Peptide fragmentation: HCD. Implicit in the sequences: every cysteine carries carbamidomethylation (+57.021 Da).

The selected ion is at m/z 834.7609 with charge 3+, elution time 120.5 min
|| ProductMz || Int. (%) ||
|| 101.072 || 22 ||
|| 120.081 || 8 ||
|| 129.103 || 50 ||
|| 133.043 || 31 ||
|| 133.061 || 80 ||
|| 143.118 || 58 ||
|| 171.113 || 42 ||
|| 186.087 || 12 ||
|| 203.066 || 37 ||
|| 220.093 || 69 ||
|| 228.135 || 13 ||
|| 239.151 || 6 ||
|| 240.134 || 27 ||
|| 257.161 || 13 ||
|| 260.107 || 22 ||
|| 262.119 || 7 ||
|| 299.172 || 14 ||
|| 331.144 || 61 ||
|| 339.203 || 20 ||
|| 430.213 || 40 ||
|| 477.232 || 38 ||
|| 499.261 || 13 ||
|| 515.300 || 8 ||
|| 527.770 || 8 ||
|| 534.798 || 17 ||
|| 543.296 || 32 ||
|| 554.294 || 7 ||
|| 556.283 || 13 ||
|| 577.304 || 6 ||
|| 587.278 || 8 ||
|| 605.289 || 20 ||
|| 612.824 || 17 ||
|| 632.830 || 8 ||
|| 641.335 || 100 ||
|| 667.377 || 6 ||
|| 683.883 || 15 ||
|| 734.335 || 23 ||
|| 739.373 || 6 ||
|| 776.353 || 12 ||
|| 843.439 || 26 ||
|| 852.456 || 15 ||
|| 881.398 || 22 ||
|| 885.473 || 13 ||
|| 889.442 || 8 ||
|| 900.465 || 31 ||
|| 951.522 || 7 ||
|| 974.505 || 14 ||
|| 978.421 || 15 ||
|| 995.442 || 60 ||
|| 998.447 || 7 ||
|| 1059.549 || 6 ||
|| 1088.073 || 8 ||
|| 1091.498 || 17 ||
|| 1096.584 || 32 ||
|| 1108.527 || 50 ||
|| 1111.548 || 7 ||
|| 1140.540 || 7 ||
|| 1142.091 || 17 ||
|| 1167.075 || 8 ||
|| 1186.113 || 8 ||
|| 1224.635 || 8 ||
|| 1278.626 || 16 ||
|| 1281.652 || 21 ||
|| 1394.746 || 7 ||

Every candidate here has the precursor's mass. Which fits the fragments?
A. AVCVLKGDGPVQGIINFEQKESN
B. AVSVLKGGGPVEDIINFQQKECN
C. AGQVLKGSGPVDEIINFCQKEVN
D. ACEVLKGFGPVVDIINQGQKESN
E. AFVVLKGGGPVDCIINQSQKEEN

A, peptide AVCVLKGDGPVQGIINFEQKESN. Totals of matched b and y ions: 23 for A, 2 for B, 2 for C, 6 for D and 2 for E.

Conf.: 99%
Ion assignments: 101.07 (immonium Q), 120.08 (immonium F), 133.04 (immonium C(cam)), 133.06 (y1), 143.12 (a2), 171.11 (b2), 186.09 (int(QG)), 203.07 (y2-17), 220.09 (y2), 228.14 (int(VQ)), 257.16 (int(QK)), 260.11 (int(VC)), 262.12 (int(NF)), 299.17 (int(QGI)), 331.14 (b3), 430.21 (b4), 477.23 (y4), 499.26 (b10^2+), 515.30 (a5), 543.30 (b5), 587.28 (y5-18), 605.29 (y5), 612.82 (b12^2+), 641.34 (b13^2+), 734.34 (y6), 843.44 (b8), 881.40 (y7), 900.47 (b9), 978.42 (y8-17), 995.44 (y8), 1091.50 (y9-17), 1096.58 (b11), 1108.53 (y9), 1142.09 (b21^2+), 1224.64 (b12), 1278.63 (y11), 1281.65 (b13), 1394.75 (b14)